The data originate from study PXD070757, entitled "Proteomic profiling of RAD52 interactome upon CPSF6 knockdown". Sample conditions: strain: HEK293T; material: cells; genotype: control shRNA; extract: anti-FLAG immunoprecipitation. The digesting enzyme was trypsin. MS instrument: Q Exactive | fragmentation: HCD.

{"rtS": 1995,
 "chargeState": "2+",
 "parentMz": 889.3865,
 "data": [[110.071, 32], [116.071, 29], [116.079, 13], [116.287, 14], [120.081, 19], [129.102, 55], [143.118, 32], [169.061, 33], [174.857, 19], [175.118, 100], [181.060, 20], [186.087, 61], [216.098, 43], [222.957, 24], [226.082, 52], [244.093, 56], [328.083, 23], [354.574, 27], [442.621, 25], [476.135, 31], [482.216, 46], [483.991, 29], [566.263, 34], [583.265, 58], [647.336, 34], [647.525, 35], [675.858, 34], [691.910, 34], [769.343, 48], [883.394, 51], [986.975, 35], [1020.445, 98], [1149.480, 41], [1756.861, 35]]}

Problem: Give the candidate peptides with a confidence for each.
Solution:
* ANENTVEHNWTFC(+57.02)R, probability 99%

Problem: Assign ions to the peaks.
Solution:
110.071: imm(H)
120.081: imm(F)
169.061: b2-NH3+
175.118: y1+
186.087: b2+
216.098: internal NT
226.082: internal NE-H2O
244.093: internal NE
482.216: y3+
583.265: y4+
769.343: y5+
883.394: y6+
1020.445: y7+
1149.480: y8+

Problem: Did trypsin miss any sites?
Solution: Missed cleavages: none.

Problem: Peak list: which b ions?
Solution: b2.